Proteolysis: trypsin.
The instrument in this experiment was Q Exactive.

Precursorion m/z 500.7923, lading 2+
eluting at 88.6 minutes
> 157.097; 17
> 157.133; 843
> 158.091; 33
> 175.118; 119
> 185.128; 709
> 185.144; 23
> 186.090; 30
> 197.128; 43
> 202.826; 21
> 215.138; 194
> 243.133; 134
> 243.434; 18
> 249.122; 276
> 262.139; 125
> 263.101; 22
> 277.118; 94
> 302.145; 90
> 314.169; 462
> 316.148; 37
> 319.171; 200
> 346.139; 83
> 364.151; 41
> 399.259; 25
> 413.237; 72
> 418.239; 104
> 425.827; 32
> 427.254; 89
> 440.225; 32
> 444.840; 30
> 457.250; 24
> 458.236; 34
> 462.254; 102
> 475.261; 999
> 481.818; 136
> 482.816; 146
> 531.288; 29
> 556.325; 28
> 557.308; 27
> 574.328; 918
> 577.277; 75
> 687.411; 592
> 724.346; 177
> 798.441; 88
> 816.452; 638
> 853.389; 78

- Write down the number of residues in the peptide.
  Number of residues: 10.

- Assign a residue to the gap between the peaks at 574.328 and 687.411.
  The peaks are 113.083 apart, matching leucine or isoleucine (L/I) with residue mass 113.084.

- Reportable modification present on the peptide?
  Modifications to report: none.

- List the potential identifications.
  {"ALEIVGVGSR": "high"}

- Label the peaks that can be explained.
  y5 475.261; y6 574.328; a2 157.133; b2 185.128; y8 816.452; y7 687.411; b3 314.169; y3 319.171; internal LE-CO 215.138; internal LE 243.133; y1 175.118; y4 418.239; y3-NH3 302.145; b4 427.254; y8-H2O 798.441; y5-NH3 458.236; y1-NH3 158.091; y6-NH3 557.308; a4 399.259; y5-H2O 457.250; internal VG 157.097